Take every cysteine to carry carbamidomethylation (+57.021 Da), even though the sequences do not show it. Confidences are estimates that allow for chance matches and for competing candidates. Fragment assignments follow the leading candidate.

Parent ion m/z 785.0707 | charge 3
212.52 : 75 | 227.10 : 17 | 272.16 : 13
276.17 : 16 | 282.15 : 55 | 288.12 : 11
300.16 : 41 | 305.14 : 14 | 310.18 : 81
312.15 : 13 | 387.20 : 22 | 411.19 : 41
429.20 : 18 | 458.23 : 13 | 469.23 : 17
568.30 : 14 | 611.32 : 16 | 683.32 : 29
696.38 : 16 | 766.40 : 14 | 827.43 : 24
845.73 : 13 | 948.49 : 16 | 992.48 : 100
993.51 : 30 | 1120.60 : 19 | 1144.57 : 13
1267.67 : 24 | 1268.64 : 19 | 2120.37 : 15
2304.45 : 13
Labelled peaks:
  992.48 y8
  310.18 y2
  282.15 internal-EK(ac)-18
  411.19 internal-EK(ac)E-18
  300.16 internal-EK(ac)
  683.32 b6-17
  1267.67 y10
  827.43 y13^2+
  387.20 internal-SLW
  1120.60 y9
  429.20 internal-EK(ac)E
  227.10 internal-PE
  469.23 internal-PEEL
  948.49 y15^2+
  276.17 internal-FK
  766.40 y6
  568.30 internal-PEELV
  272.16 internal-EK(ac)-28
  458.23 b4
  288.12 b3
Candidate: SAEK(ac)EISLWFKPEELVDYK
Confidence: probable
Molecular formula: C110H165N23O34; Calculated mass: 2352.1889 Da; Error: +0.6 ppm; Bond coverage: 8 of 18; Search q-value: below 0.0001; Protein match: Nucleoside diphosphate kinase B (NME2, P22392); Protein positions: 125-143; Organism: Homo sapiens

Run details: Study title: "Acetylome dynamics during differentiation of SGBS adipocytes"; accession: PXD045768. The sample was sourced from Homo sapiens. Experimental condition: strain: SGBS; material: differentiating adipocytes (cells); treatment: adipogenic differentiation; extract: acetyl-lysine immunoaffinity enriched peptides. Digested with trypsin. These spectra were measured on Q Exactive HF.